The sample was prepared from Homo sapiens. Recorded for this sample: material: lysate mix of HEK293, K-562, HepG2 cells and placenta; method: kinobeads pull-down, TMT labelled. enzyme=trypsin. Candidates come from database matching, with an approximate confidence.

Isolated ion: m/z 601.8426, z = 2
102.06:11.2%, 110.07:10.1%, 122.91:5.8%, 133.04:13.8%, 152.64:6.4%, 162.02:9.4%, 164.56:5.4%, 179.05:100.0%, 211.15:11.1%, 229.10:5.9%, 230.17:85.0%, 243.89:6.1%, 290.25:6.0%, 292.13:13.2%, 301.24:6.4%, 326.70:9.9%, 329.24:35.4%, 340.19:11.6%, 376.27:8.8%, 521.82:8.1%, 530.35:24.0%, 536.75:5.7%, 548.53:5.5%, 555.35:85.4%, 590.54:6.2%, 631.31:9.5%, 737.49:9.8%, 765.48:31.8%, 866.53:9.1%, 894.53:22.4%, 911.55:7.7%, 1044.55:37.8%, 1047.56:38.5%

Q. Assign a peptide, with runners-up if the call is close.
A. (tmt)-VSRPLELC(cam)
How sure: 0.98

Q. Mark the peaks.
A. [(179.05, "y1"), (292.13, "y2"), (631.31, "y5"), (329.24, "b1"), (911.55, "b6"), (555.35, "b3-NH3"), (326.70, "b4-NH3^2+"), (765.48, "b5-NH3"), (894.53, "b6-NH3"), (301.24, "a1"), (211.15, "internal-PL"), (340.19, "internal-PLE"), (102.06, "immonium E"), (133.04, "immonium C(cam)"), (230.17, "cleaved tag")]

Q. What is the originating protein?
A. E3 ubiquitin-protein ligase RING1 (RING1, Q06587), residues 391 to 398.